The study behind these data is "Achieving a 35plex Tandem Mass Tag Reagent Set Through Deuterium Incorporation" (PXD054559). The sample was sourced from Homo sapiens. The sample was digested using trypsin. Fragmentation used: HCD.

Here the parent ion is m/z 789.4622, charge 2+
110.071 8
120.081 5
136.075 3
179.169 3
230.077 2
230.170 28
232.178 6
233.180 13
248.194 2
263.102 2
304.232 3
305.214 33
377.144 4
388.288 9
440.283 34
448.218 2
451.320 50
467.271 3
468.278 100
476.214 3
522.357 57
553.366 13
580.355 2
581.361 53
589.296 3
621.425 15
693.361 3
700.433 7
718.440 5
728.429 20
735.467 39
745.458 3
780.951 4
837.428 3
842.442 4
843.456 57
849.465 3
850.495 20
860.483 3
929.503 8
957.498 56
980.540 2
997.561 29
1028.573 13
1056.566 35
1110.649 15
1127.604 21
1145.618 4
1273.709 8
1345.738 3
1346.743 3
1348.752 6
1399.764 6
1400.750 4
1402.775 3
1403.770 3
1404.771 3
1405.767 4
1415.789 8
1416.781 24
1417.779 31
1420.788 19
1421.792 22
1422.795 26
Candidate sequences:
- [TMTpro]-YIFDNVAK[TMTpro] - 0.99
PTMs: a TMTpro tag on the N-terminus and a TMTpro tag on K8; Molecular formula: C62[13C]14H118N12[15N]4O19; Matched intensity: 72%; Bond coverage: 7 of 7; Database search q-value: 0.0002; Organism: Homo sapiens; Measured neutral mass: 1576.910 Da; Residues the ladder does not order: none
Fragment ions:
- 120.081: immonium F
- 136.075: immonium Y
- 230.077: int(DN)
- 263.102: int(FD)
- 305.214: intact tag
- 377.144: int(FDN)
- 440.283: a1
- 451.320: y1
- 468.278: b1
- 476.214: int(FDNV)
- 522.357: y2
- 553.366: a2
- 581.361: b2
- 621.425: y3
- 700.433: a3
- 718.440: y4-NH3
- 728.429: b3
- 735.467: y4
- 780.951: p-NH3++
- 843.456: b4
- 850.495: y5
- 929.503: a5
- 957.498: b5
- 980.540: y6-NH3
- 997.561: y6
- 1028.573: a6
- 1056.566: b6
- 1110.649: y7
- 1127.604: b7